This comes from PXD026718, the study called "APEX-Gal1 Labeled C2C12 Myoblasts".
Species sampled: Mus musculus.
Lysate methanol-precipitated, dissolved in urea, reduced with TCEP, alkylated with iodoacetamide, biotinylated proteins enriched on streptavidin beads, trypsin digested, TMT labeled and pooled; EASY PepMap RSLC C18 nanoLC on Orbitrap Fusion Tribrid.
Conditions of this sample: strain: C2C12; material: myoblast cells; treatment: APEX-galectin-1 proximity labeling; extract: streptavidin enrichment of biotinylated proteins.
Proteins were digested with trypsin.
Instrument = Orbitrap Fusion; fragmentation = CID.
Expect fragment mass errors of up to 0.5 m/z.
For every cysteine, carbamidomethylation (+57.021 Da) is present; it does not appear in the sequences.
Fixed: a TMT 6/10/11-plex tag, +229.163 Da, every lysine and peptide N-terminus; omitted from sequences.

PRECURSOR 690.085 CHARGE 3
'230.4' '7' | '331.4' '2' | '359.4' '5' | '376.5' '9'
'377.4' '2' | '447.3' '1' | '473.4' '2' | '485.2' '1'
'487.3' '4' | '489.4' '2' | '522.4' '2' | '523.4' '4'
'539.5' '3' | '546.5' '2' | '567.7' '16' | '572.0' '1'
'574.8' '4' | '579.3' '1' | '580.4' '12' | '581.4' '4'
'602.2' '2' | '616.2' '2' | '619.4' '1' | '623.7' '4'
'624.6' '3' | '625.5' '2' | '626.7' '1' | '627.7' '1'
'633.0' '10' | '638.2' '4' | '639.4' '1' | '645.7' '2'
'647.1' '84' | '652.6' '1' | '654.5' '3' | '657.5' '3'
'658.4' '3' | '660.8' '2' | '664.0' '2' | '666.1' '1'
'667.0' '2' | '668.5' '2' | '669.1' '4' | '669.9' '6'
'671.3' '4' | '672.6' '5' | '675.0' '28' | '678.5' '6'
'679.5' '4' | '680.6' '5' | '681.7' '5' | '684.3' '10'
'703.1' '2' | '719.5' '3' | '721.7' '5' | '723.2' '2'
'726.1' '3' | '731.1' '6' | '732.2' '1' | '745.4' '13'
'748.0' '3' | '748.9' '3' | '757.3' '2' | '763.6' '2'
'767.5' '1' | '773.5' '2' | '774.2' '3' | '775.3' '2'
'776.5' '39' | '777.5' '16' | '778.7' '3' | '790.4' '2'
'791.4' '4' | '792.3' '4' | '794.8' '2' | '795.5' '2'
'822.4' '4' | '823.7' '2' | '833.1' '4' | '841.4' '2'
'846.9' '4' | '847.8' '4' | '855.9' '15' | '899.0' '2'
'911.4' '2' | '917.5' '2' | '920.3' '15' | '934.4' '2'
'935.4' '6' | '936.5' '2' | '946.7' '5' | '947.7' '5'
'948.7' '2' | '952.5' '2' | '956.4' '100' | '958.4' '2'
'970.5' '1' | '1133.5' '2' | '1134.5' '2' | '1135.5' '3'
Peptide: EQSFTIKPVGFK
Estimated probability: 99%
PTMs: only the fixed ones
Calculated mass: 2067.2337 Da
Explained intensity: 38%
Explained peaks: {"y1": 376.5, "y2": 523.4, "y3": 580.4, "y5": 776.5, "y6++": 567.7, "y11++": 855.9, "b2": 487.3, "b5": 822.4, "b7++": 647.1, "b9++": 745.4, "precursor-H2O+++": 684.3, "y1 isotope": 377.4, "y3 isotope": 581.4, "y5 isotope": 777.5}